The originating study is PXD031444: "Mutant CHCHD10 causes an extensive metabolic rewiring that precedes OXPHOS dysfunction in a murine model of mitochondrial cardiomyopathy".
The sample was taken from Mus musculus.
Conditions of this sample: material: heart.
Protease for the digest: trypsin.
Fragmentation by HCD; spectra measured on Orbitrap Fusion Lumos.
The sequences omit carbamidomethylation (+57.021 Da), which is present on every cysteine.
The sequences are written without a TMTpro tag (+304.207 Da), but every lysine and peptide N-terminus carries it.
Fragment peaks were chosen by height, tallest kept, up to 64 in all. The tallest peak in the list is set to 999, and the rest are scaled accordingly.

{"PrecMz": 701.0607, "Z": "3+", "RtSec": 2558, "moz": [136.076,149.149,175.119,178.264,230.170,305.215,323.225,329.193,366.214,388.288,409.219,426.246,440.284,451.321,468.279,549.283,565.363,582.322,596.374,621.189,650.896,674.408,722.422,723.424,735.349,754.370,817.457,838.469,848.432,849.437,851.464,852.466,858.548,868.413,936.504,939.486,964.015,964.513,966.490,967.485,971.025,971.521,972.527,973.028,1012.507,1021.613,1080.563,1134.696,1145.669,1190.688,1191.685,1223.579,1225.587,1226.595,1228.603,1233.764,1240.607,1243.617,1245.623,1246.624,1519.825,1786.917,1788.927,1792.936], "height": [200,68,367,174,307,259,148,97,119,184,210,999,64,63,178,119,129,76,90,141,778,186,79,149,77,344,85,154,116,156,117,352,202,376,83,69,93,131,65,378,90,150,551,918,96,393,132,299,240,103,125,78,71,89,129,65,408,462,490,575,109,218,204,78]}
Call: YNGDNVIYKPPGR
Conf.: 0.99
Alternatives: none in contention
Modified residues: only the fixed ones
Elemental formula: C83[13C]14H151N21[15N]4O26
Theoretical neutral mass: 2100.1613 Da
Share of listed intensity explained: 40%
Precursor neutral mass: 2100.160 Da
Order not shown by the fragments: G3-D4, P11-G12
Annotated peaks:
426.25 → y4
1243.62 → b8
1021.61 → y6
967.49 → b6
868.41 → b5
175.12 → y1
754.37 → b4
1134.70 → y7
305.22 → whole tag
409.22 → y4-NH3
858.55 → y5
136.08 → imm Y
674.41 → y9++
468.28 → b1
838.47 → b9++
1080.56 → b7
329.19 → y3
1226.60 → b8-NH3
817.46 → y12++
582.32 → b2
939.49 → a6
1233.76 → y8
440.28 → a1
Probable second peptide in the scan: EDEGLYTIR, 2+, precursor 700.37. Ions: b2 549.28, y6 722.42, b4 735.35, b5 848.43, y7 851.46, y8 966.49